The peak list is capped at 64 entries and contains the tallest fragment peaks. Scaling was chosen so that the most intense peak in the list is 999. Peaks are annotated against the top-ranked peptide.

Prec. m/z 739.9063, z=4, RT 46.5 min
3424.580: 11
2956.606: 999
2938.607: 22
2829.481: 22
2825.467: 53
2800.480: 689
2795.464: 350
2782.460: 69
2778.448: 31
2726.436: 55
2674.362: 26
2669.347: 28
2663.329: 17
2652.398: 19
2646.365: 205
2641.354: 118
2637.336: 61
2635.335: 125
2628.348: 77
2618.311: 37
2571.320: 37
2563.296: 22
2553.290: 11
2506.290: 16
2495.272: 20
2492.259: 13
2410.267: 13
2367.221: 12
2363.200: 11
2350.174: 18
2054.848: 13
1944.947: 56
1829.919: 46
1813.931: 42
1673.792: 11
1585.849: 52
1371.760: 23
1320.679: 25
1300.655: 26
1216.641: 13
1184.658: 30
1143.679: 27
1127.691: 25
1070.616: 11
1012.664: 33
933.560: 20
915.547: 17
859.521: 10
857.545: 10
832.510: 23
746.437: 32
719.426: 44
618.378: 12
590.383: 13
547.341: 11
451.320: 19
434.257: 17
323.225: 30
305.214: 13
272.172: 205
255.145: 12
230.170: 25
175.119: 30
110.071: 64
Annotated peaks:
2956.606  parent
1944.947  b15
1585.849  b12
1829.919  b14
1813.931  y10
1012.664  y3
746.437  b4
1143.679  b8
1127.691  y4
1371.760  y6
451.320  y1
434.257  b1
2506.290  b17
2410.267  y16
590.383  a3
305.214  intact tag
618.378  b3
547.341  b2
859.521  b5
Sequences that fit: {"[+304.2071]-ELAQIAGRPTEDEDDK[+304.2071]EK[+304.2071]": "90%"}
Modifications: a TMTpro tag on the N-terminus, a TMTpro tag on K16 and a TMTpro tag on K18
Monoisotopic mass: 2955.5971 Da
Share of listed intensity explained: 35%
Observed mass: 2955.596 Da
Residues the ladder does not order: A6-R8, P9-D12, E13-D14, K16-E17

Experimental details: organism=Rattus norvegicus. Conditions of this sample: material: hippocampus; time: young adult (8 weeks old at start); tmt mix: ethanol gavage and water gavage rats; fraction: 20. Cleaved with trypsin. The mass spectrometer was Q Exactive HF.